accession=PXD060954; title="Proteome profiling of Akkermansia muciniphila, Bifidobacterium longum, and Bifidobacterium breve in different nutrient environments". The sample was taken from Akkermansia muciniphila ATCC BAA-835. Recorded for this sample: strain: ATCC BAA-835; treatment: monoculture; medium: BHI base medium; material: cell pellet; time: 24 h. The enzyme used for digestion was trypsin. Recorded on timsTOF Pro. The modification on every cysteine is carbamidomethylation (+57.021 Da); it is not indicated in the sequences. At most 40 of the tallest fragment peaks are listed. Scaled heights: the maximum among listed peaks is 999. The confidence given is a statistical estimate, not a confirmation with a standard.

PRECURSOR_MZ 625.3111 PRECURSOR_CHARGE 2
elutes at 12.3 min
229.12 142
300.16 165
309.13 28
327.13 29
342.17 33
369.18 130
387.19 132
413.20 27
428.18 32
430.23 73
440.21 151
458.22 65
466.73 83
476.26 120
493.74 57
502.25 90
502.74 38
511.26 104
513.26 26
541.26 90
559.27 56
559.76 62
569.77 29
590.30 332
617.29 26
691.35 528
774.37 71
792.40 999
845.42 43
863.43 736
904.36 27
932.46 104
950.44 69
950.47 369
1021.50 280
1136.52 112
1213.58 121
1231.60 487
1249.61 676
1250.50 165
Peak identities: y3 (476.26), y4 (590.30), y5 (691.35), y6 (792.40), y7 (863.43), y8 (950.47), y9 (1021.50), y9²⁺ (511.26), y10 (1136.52), b2 (229.12), b3 (300.16), b4 (387.19), b5 (458.22), b6 (559.27), y7-H2O (845.42), y8-H2O (932.46), y8-H2O²⁺ (466.73), y9-H2O²⁺ (502.25), y9-NH3²⁺ (502.74), y10-H2O²⁺ (559.76), b4-H2O (369.18), b5-H2O (440.21), b6-H2O (541.26), a5 (430.23), prec (1249.61)
Peptide candidates:
- LDASATTNW[+15.9949]VR | 70%
Observed mass: 1248.608 Da